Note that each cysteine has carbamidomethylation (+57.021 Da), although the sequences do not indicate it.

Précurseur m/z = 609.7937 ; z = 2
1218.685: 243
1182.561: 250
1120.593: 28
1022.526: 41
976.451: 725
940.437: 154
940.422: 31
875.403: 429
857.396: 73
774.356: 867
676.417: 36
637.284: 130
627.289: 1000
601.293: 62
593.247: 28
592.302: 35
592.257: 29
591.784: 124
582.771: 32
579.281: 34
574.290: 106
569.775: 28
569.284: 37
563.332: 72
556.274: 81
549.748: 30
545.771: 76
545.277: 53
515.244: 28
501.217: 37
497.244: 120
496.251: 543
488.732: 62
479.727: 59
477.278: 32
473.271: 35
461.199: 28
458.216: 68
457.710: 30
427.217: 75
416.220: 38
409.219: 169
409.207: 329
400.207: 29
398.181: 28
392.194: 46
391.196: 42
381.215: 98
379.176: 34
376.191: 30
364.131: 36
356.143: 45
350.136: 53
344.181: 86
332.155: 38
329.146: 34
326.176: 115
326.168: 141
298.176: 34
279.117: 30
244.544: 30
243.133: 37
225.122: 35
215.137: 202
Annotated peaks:
409.219 → y3
496.251 → y4
627.289 → y5
774.356 → y6
875.403 → y7
976.451 → y8
488.732 → y8^2+
545.277 → y9^2+
243.133 → b2
344.181 → b3
592.302 → b5
392.194 → y3-NH3
379.176 → y6-NH3^2+
857.396 → y7-H2O
479.727 → y8-H2O^2+
225.122 → b2-H2O
326.168 → b3-H2O
427.217 → b4-H2O
574.290 → b5-H2O
215.137 → a2
601.293 → precursor-NH3^2+
279.117 → internal FM
Candidate peptides:
- ELTTFMSYAR, 0.99
Molecular formula: C54H83N13O17S | Cleavages seen: 7 of 9 | Source protein: Protein SYG1 (SYG1, P40528) | Residues: 297-306

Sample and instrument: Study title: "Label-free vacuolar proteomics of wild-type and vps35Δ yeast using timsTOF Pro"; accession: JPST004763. The biological source of the sample is Saccharomyces cerevisiae. Experimental condition: strain: BY4741; material: isolated vacuoles; genotype: vps35 deletion; time: stationary phase. Peptides were generated by digestion with trypsin. Instrument: timsTOF Pro.